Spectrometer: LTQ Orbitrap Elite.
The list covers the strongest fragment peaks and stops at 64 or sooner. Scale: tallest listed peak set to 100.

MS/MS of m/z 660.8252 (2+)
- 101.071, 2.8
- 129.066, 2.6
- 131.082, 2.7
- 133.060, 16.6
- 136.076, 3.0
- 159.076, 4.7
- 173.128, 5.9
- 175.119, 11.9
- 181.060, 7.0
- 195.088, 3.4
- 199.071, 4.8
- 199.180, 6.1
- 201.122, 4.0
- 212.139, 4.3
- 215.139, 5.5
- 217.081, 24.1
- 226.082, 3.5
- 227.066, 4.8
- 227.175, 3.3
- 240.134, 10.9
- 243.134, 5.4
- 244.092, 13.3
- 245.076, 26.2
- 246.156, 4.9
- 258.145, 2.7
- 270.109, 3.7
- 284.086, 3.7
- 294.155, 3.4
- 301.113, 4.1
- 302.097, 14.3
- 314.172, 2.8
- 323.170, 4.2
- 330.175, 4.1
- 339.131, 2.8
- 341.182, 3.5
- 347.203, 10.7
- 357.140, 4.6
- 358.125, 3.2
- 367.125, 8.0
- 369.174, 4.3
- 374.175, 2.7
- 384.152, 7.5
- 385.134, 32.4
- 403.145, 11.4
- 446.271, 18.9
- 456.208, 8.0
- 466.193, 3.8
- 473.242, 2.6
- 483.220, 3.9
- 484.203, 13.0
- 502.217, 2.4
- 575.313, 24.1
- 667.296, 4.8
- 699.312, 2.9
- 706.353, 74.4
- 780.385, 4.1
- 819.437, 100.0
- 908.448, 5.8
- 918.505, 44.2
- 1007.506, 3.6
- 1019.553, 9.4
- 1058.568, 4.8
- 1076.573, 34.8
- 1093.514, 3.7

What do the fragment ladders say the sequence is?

In neutral form, the 2+ precursor at m/z 660.8252 has a mass of 1319.636 Da.

y series read C-terminus first; origin at water plus a proton (19.018):
y1 175.119: +156.101 = R
y2 246.156: +71.037 = A
y3 347.203: +101.047 = T
y4 446.271: +99.068 = V
y5 575.313: +129.042 = E
y6 706.353: +131.040 = M
y7 819.437: +113.084 = L/I
y8 918.505: +99.068 = V
y9 1019.553: +101.048 = T
y10 1076.573: +57.020 = G
Final y -> MH+: 244.07 = maybe D + E, or M(+15.99) + P; order not shown

From a start of one proton (1.007), the b ions read from the N-terminal end:
b2 245.076: +244.069 = maybe D + E, or M(+15.99) + P; order not shown
b3 302.097: +57.021 = G
b4 403.145: +101.048 = T
b5 502.217: +99.072 = V

Partial sequence: <244.069>GTVLMEVTAR. Any L could be I.

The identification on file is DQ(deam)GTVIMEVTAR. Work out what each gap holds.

DQ(deam) accounts for the 244.069 gap (calc. 244.070).
Total: 1319.639 Da calculated, 1319.636 Da from the precursor.

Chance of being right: 99%
Matched peaks: 175.119: y1, 246.156: y2, 347.203: y3, 446.271: y4, 575.313: y5, 706.353: y6, 819.437: y7, 918.505: y8, 1019.553: y9, 1076.573: y10, 245.076: b2, 302.097: b3, 403.145: b4, 502.217: b5, 330.175: y3-NH3, 1058.568: y10-H2O, 227.066: b2-H2O, 284.086: b3-H2O, 385.134: b4-H2O, 484.203: b5-H2O, 217.081: a2, 131.082: int. GT-CO, 159.076: int. GT, 173.128: int. TV-CO, 201.122: int. TV, 240.134: int. GTV-H2O, 258.145: int. GTV, 374.175: int. IME, 473.242: int. VIME